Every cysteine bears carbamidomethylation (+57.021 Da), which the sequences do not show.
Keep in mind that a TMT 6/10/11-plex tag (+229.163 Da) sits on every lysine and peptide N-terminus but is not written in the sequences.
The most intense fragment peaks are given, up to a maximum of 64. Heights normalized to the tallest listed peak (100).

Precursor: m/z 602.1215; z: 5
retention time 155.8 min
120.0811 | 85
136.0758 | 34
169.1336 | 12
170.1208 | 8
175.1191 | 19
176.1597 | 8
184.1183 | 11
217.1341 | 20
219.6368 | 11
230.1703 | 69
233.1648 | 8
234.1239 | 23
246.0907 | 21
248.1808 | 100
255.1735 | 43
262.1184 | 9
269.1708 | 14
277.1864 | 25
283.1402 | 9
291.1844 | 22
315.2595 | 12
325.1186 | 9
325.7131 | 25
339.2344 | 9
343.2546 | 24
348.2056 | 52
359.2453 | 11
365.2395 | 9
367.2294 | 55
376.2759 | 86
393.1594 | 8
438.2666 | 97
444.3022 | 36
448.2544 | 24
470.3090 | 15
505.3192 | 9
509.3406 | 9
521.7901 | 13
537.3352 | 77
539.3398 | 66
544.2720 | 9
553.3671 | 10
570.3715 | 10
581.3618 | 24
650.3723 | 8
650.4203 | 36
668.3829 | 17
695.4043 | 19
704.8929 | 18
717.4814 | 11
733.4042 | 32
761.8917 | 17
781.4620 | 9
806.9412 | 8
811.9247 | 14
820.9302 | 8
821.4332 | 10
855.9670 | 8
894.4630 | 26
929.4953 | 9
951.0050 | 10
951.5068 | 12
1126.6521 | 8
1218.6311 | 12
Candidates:
- HAVLMNFLFTM(+15.99)LREEGGFEYK (90%)
Theoretical neutral mass: 3005.5549 Da
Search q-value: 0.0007
Precursor neutral mass: 3005.571 Da
Stretches of unproven order: L8-E15, G16-F18
Fragment annotation:
b2 438.2666
y1 376.2759
imm F 120.0811
b3 537.3352
tag ion 230.1703
y2 539.3398
b1 367.2294
b4 650.4203
imm Y 136.0758
b4++ 325.7131
b6++ 448.2544
internal NF-CO 234.1239
internal MN 246.0907
y3 668.3829
b3++ 269.1708
b7++ 521.7901
b2++ 219.6368
b1++ 184.1183
y1-NH3 359.2453
a1 339.2344
a3 509.3406
internal NF 262.1184
y6 929.4953
b5 781.4620
y3-H2O 650.3723
internal MNF 393.1594

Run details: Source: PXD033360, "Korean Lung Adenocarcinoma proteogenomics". The sample originates from Homo sapiens. Conditions of this sample: material: lung tissue; clinical group: never-smoker lung adenocarcinoma without EGFR or ALK alteration; extract: tryptic peptides, high-pH reversed-phase fraction, global proteome; fraction: 6. Proteolysis: trypsin. Tandem mass spectra were obtained on Q Exactive by means of HCD fragmentation.